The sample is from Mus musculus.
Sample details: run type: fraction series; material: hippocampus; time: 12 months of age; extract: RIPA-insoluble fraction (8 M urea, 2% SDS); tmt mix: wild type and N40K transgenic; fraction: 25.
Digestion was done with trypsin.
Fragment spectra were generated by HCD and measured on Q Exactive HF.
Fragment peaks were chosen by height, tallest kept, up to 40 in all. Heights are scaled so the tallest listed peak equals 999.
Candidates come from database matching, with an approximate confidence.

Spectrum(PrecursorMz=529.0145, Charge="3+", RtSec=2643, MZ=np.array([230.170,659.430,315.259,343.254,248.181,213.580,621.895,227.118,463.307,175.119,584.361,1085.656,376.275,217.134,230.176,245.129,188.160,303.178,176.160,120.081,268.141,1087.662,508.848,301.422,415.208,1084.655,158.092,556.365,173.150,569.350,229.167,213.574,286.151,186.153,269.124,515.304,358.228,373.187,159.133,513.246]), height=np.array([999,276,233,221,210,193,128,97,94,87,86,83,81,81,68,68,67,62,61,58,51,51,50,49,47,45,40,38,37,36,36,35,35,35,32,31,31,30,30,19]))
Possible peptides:
* (tmt)-IPEK(tmt)PVSK(tmt)	confident, 98%
PTMs: a TMT 6/10/11-plex tag on the N-terminus, a TMT 6/10/11-plex tag on K4 and a TMT 6/10/11-plex tag on K8; Molecular formula: C65[13C]12H132N13[15N]3O18; Calculated mass: 1584.0219 Da; Explained intensity: 55%; Source protein: CRK SH3-binding GNRP (Rapgef1, Q3UHC1); Organism: Mus musculus; Neutral mass: 1584.022 Da; Residues the ladder does not order: P2-E3, P5-V6
Fragment assignments:
y1	376.275
y2	463.307
y4	659.430
y5^2+	508.848
y7^2+	621.895
b1	343.254
b3	569.350
a1	315.259
internal PEK(tmt)	584.361
whole tag	230.170